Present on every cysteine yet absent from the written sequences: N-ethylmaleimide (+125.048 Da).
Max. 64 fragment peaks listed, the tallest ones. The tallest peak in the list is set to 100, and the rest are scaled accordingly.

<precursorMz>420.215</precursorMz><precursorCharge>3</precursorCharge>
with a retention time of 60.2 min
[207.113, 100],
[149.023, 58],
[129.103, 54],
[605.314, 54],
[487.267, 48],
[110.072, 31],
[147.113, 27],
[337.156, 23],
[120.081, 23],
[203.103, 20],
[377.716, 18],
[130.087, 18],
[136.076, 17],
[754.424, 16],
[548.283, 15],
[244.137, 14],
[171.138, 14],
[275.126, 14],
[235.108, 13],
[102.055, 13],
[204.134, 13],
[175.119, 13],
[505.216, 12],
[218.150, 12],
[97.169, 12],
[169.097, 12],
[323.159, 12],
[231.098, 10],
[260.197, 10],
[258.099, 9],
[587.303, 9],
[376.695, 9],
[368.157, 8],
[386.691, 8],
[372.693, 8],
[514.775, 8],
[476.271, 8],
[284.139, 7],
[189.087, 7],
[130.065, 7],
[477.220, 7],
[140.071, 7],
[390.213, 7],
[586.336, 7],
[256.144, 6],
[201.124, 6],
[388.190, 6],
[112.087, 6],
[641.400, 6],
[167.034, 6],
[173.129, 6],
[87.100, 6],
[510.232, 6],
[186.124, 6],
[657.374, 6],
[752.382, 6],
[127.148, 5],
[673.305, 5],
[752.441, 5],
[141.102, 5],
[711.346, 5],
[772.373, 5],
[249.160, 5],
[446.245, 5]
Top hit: TEHHPAVPWGK
Chance of being right: 0.99
PTMs: none; Calculated mass: 1257.6255 Da; Share of listed intensity explained: 42%; Bond coverage: 9 of 10; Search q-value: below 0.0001; Protein: Major facilitator superfamily transporter 3 (MFS3, Q9VPX2); Location: 275-285; Organism: Drosophila melanogaster; Residues the ladder does not order: T1-E2
Identified fragments:
102.055	imm. E
110.072	imm. H
129.103	y1-H2O
130.087	y1-NH3
147.113	y1
186.124	y2-H2O
203.103	a2
204.134	y2
231.098	b2
244.137	y4^2
337.156	b6^2
368.157	b3
377.716	y7^2
386.691	b7^2
390.213	y3
446.245	y8^2
477.220	a4
487.267	y4
505.216	b4
514.775	y9^2
586.336	y5
657.374	y6
673.305	b6
754.424	y7
772.373	b7

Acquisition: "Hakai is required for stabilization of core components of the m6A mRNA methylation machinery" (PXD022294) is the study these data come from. Species: Drosophila melanogaster. Experimental condition: strain: S2R+; material: cells; genotype: control knockdown (lacZ dsRNA). Digestion was done with trypsin. The spectra come from Q Exactive Plus, and fragmentation was by HCD.